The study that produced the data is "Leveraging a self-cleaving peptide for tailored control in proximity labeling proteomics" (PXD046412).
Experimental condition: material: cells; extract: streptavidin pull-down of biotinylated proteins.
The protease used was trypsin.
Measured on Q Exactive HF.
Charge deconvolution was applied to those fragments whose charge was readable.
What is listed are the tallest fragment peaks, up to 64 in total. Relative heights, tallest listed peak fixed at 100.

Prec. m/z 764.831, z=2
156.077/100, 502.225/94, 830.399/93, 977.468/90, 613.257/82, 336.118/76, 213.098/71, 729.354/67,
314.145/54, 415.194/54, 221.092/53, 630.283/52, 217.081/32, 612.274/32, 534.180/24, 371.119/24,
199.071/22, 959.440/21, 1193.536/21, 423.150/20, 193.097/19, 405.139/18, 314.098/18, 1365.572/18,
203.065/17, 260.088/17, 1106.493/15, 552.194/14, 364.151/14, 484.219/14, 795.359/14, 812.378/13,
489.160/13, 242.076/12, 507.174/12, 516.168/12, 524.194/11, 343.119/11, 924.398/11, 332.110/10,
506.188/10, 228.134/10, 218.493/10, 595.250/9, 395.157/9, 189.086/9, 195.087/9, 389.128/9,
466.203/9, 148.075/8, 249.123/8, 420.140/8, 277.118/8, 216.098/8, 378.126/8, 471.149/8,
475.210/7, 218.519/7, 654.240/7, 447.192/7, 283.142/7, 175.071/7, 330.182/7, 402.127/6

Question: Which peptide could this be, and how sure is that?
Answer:
#1 YGDSEFTVQSTTGH (confident, 99%)

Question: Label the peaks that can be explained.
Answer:
m/z 156.077: y1
m/z 213.098: y2
m/z 314.145: y3
m/z 415.194: y4
m/z 502.225: y5
m/z 630.283: y6
m/z 729.354: y7
m/z 830.399: y8
m/z 977.468: y9
m/z 1193.536: y11
m/z 221.092: b2
m/z 336.118: b3
m/z 423.150: b4
m/z 552.194: b5
m/z 195.087: y2-18
m/z 484.219: y5-18
m/z 612.274: y6-18
m/z 613.257: y6-17
m/z 405.139: b4-18
m/z 534.180: b5-18
m/z 193.097: a2
m/z 395.157: a4
m/z 524.194: a5
m/z 175.071: internal DS-28
m/z 189.086: internal ST
m/z 199.071: internal SE-18
m/z 203.065: internal DS
m/z 216.098: internal QS
m/z 217.081: internal SE
m/z 228.134: internal VQ
m/z 242.076: internal GDS-18
m/z 249.123: internal FT
m/z 260.088: internal GDS
m/z 277.118: internal EF
m/z 314.098: internal DSE-18
m/z 332.110: internal DSE
m/z 364.151: internal SEF
m/z 389.128: internal GDSE

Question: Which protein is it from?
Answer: Heterogeneous nuclear ribonucleoprotein F (HNRNPF, P52597), residues 276 to 289.

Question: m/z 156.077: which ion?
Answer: The peak at m/z 156.077 is assigned to y1, which represents the last residue (H), charge 1+.

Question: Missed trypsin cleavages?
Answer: Count: 0.

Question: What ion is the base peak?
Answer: The annotation at m/z 156.077 is y1, which stands for the last residue (H), charge 1+.